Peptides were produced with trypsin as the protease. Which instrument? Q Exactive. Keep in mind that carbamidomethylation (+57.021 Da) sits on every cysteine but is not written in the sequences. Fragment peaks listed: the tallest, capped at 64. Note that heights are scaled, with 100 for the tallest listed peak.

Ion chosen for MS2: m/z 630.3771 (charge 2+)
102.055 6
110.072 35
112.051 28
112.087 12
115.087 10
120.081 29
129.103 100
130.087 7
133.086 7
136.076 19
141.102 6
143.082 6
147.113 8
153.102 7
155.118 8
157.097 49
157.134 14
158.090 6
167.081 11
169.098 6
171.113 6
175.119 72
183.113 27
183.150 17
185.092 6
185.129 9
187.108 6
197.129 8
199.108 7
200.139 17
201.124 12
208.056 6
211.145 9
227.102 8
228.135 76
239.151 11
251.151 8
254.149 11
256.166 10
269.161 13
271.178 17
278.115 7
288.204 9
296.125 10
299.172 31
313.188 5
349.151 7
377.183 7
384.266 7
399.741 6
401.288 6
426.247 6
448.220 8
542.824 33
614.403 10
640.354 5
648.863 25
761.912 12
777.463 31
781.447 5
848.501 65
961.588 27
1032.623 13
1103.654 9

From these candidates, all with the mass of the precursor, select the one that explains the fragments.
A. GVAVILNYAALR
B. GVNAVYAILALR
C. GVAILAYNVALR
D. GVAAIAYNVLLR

The answer is D.

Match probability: 99%
Assigned peaks: y_1 at 175.119 | y_2 at 288.204 | y_3 at 401.288 | y_5 at 614.403 | y_6 at 777.463 | y_7 at 848.501 | y_8 at 961.588 | y_9 at 1032.623 | y_10 at 1103.654 | b_2 at 157.097 | b_3 at 228.135 | b_4 at 299.172 | y_2-17 at 271.178 | y_3-17 at 384.266 | a_2 at 129.103 | a_3 at 200.139 | AA-28 internal at 115.087 | AA internal at 143.082 | AI-28 internal at 157.134 | VA internal at 171.113 | AI internal at 185.129 | AAI internal at 256.166 | YN internal at 278.115 | AYN internal at 349.151 | YNV internal at 377.183 | AYNV internal at 448.220 | imm(R-17) at 112.087 | imm(Y) at 136.076